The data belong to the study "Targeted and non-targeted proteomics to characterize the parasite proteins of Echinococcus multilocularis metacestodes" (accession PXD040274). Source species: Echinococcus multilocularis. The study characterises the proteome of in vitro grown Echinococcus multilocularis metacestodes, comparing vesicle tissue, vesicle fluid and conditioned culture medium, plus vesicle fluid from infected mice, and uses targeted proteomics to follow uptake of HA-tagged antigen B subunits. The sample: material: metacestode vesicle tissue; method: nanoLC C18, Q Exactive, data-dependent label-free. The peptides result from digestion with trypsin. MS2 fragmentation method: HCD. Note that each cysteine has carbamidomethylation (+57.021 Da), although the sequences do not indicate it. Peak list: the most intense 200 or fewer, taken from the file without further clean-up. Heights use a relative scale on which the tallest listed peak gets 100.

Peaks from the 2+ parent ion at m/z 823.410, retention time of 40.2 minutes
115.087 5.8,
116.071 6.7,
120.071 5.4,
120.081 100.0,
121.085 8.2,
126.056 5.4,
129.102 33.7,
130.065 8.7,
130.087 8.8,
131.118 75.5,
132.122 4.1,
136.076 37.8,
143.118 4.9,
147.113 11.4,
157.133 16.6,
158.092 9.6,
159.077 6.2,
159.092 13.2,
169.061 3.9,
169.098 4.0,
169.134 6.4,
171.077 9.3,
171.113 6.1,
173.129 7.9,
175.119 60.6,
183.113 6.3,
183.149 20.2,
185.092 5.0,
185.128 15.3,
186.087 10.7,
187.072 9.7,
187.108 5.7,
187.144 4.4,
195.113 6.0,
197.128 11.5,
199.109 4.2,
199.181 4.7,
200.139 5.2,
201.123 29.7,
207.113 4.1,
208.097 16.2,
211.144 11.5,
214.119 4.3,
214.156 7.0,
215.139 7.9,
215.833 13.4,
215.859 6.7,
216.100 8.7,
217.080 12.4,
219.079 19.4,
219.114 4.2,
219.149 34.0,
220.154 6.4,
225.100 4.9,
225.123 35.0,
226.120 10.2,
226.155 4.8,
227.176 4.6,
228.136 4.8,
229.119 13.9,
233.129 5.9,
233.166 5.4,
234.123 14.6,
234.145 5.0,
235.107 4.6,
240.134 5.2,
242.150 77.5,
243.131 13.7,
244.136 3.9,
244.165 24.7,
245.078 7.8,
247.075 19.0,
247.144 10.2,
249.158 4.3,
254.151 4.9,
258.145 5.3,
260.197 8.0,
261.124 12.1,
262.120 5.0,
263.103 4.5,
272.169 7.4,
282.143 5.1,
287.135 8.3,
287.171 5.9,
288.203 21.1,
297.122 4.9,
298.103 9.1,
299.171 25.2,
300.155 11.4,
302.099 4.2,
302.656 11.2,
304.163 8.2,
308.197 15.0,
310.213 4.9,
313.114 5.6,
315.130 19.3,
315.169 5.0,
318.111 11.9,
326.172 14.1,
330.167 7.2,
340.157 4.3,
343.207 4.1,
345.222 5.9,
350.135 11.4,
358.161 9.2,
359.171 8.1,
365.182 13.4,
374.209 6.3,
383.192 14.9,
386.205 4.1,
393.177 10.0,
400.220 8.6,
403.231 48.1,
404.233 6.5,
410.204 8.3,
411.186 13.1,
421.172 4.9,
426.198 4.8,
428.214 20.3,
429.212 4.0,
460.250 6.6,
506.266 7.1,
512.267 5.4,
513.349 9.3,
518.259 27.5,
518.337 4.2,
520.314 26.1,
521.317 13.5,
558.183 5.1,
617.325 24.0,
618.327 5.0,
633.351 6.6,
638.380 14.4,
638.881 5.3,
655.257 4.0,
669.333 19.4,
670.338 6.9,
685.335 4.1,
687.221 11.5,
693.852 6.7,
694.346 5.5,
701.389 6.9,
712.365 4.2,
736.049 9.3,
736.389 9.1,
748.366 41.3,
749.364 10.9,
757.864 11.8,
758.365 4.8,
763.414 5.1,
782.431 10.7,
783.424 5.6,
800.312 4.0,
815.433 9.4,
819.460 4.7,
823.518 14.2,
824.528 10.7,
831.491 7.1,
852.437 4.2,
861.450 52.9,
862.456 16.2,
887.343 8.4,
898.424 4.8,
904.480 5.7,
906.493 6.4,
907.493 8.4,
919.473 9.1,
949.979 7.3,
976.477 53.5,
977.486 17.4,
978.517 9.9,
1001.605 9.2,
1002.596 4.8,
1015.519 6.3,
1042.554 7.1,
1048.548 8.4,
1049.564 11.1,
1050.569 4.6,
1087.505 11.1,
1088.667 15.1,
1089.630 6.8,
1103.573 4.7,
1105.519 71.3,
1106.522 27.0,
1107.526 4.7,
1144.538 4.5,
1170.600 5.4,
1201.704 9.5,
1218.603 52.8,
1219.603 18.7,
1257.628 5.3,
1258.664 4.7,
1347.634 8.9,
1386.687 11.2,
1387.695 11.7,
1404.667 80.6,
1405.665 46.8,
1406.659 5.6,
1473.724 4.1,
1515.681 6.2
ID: LQGEIEDLMVDVER, very strong
Theoretical neutral mass: 1644.8029 Da
Explained intensity: 38%
Bonds covered: 12 of 13
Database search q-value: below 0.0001
Protein's organism: Echinococcus multilocularis
Peak identities: y12 (1404.667), b2 (242.150), y9 (1105.519), y1 (175.119), y8 (976.477), y7 (861.450), y10 (1218.603), y3 (403.231), y12 isotope (1405.665), y6 (748.366), b2-NH3 (225.123), y4 (518.259), y9 isotope (1106.522), b3 (299.171), y5 (617.325), b4 (428.214), int(QGE) (315.130), y10 isotope (1219.603), y8 isotope (977.486), y7 isotope (862.456), b4-NH3 (411.186), y13-H2O++ (757.864), int(GEI) (300.155), y9-H2O (1087.505), y6 isotope (749.364), y1-NH3 (158.092), int(IED) (358.161), y11 (1347.634), a4 (400.220), y2-NH3 (287.135), b4-H2O (410.204), y2 (304.163), a2 (214.156), y3 isotope (404.233), y12 2nd isotope (1406.659), b3-NH3 (282.143), y5 isotope (618.327), y13-H2O++ isotope (758.365), y9 2nd isotope (1107.526), y3-NH3 (386.205)